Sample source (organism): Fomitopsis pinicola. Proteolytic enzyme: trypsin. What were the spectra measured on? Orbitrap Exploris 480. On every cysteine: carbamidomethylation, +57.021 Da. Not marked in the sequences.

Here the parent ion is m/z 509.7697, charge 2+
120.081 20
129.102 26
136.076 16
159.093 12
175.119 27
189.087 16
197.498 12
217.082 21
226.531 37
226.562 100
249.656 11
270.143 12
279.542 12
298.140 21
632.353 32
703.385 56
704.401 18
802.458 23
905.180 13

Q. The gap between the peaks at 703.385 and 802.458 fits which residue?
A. gap=99.073; residue=valine (V); residue mass=99.068

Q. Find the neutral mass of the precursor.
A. Neutral mass: 1017.525 Da; formula: (m/z − 1.00728) × 2.

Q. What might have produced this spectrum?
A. DTVAWTLGR
Assignment confidence: very high

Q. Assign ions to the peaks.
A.
  175.119 y1+
  632.353 y5+
  703.385 y6+
  802.458 y7+
  217.082 b2+
  298.140 b3-H2O+
  189.087 a2+
  159.093 imm. W

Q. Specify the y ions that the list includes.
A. y1, y5, y6 and y7.

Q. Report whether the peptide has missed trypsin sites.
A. No missed cleavages.

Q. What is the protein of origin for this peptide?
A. Importin-95 (DAEQUDRAFT_769338, A0A165LTR8, Daedalea quercina), residues 426 to 434; number of other genes with the same peptide: 1.